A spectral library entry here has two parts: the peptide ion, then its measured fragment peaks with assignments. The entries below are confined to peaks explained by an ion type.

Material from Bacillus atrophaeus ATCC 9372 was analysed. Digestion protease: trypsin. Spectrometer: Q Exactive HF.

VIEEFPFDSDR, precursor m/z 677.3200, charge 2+
736.32 ... 100 = y6
185.16 ... 80 = a2
1141.48 ... 51 = y9
213.16 ... 42 = b2
175.12 ... 39 = y1
883.39 ... 36 = y7
120.08 ... 24 = immonium F
259.09 ... 18 = internal EE
377.18 ... 17 = y3
342.20 ... 14 = b3
368.66 ... 13 = y6²⁺
243.13 ... 10 = internal IE
471.24 ... 9 = b4
372.18 ... 9 = internal IEE
668.80 ... 6 = prec-NH3²⁺
241.08 ... 6 = internal EE-H2O
1124.47 ... 6 = y9-H2O+i
1123.46 ... 6 = y9-H2O
406.16 ... 5 = internal EEF
719.30 ... 5 = y6-NH3
Reliability: 99%